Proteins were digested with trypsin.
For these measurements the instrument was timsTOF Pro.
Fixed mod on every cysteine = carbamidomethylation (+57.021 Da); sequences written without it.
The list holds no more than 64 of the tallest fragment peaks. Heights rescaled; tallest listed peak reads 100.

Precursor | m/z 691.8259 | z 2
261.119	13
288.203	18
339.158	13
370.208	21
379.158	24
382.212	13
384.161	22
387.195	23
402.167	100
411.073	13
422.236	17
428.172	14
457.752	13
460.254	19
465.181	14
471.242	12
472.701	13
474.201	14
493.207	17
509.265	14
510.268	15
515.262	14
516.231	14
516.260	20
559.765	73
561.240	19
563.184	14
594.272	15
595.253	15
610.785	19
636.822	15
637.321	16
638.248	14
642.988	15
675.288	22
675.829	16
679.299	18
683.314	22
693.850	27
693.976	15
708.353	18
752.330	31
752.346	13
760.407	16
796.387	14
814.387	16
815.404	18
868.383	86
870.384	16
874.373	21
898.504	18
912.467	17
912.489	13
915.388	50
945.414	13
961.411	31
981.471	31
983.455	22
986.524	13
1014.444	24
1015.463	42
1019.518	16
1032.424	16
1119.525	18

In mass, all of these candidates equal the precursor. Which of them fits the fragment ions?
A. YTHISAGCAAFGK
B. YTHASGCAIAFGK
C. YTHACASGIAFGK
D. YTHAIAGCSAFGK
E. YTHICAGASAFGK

It's E: YTHICAGASAFGK. Matching b and y ions: 6 for A, 4 for B, 4 for C, 6 for D and 10 for E.

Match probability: 99%
Marked peaks: b3-H2O+ 384.161, b3+ 402.167, y4+ 422.236, y5+ 509.265, b4+ 515.262, y11++ 559.765, y7+ 637.321, b5+ 675.288, p-NH3++ 683.314, y8+ 708.353, y9+ 868.383, b8+ 874.373, b9+ 961.411, y10+ 981.471, b10-H2O+ 1014.444, b10+ 1032.424